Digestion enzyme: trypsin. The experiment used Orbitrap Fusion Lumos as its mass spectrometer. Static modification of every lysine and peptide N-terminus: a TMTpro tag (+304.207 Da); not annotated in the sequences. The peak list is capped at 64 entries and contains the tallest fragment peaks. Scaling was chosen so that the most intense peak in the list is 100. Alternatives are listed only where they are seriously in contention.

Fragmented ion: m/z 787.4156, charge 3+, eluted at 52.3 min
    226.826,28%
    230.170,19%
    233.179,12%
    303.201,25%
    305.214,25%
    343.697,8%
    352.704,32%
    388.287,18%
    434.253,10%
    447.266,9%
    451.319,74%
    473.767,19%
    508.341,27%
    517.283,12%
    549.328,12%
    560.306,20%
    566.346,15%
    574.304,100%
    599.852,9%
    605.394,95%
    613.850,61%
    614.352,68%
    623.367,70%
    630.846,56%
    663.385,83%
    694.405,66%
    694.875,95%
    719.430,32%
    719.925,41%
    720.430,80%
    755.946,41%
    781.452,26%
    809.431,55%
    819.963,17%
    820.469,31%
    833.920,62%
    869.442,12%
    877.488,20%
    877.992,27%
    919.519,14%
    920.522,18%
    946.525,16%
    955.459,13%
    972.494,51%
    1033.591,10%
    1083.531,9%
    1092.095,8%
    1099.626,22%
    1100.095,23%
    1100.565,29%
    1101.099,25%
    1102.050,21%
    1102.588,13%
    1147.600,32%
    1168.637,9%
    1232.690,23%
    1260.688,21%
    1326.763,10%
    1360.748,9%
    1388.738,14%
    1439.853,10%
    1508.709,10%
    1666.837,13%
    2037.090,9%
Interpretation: RQDIESNLQYDAGDK (confidence 0.99)
Mods: only the fixed ones
Matched intensity: 46%
Cleavages seen: 11 of 14
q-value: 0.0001
Residues the ladder does not order: R1-D3, I4-E5
Fragment ions:
* 574.304 = b7 2+
* 694.875 = b9 2+
* 451.319 = y1
* 623.367 = y3
* 694.405 = y4
* 833.920 = b11 2+
* 630.846 = b8 2+
* 809.431 = y5
* 972.494 = y6
* 352.704 = b3 2+
* 1147.600 = b7
* 305.214 = cleaved tag
* 1232.690 = a8
* 1260.688 = b8
* 473.767 = b5 2+
* 946.525 = b5
* 566.346 = y2
* 1388.738 = b9
* 1666.837 = b11
* 955.459 = b14 2+
* 869.442 = b12 2+
* 517.283 = b6 2+
* 1360.748 = a9
* 1083.531 = y7-NH3
* 343.697 = b3-H2O 2+